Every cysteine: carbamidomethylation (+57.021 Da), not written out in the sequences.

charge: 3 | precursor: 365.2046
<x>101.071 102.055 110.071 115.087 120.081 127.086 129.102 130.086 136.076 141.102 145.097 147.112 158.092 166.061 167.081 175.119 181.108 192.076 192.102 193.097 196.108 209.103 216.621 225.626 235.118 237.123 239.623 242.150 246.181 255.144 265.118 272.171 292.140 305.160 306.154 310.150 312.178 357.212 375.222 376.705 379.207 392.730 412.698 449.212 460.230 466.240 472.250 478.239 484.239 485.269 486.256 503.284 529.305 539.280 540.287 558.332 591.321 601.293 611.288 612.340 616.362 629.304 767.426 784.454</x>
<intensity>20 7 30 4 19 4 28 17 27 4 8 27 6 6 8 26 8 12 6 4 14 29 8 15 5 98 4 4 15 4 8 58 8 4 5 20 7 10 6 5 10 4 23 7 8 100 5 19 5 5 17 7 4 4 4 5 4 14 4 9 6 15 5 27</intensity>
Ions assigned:
147.112 → y1
246.181 → y2
375.222 → y3
503.284 → y4
616.362 → y5
784.454 → y7
392.730 → y7++
310.150 → b3
478.239 → b5
239.623 → b5++
591.321 → b6
129.102 → y1-H2O
130.086 → y1-NH3
357.212 → y3-H2O
485.269 → y4-H2O
486.256 → y4-NH3
767.426 → y7-NH3
292.140 → b3-H2O
460.230 → b5-H2O
145.097 → a2
306.154 → internal-AHP
539.280 → internal-PALQE
101.071 → imm(Q)
102.055 → imm(E)
110.071 → imm(H)
Match: TAHPALQEVK
Reliability: near certain, 99%
Modified residues: none; Formula: C48H80N14O15; Mass error: -0.7 ppm; Intensity explained: 34%; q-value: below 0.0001

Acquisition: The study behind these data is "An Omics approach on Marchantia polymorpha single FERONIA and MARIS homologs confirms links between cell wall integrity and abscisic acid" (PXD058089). Sample source (organism): Marchantia polymorpha. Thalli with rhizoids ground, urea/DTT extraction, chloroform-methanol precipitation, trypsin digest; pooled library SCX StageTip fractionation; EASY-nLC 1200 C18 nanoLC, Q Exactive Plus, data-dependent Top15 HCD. Conditions of this sample: run type: fraction series; material: thallus with rhizoids; pooled conditions: Tak-1, Tak-2, Mpfer-1, Mpmri-1; extract: strong cation exchange fractionation; fraction: SCX fraction 8. The protease used was trypsin. Acquisition: HCD on Q Exactive Plus.